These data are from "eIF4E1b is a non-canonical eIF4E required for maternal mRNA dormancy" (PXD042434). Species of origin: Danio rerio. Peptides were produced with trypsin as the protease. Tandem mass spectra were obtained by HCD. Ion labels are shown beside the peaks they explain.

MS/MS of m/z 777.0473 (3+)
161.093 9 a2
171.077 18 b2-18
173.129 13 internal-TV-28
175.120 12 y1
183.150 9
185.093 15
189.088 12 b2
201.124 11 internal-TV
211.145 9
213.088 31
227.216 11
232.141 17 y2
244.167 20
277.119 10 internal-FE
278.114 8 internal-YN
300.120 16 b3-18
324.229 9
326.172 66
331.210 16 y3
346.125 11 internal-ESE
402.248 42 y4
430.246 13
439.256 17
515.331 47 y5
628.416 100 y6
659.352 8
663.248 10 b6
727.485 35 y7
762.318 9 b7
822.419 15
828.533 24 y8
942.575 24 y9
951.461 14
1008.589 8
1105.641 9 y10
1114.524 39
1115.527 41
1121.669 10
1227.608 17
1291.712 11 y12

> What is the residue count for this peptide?
It contains 21 residues.

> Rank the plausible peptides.
STESEEVFEGEYNTVLIAVGR
ID confidence: 0.99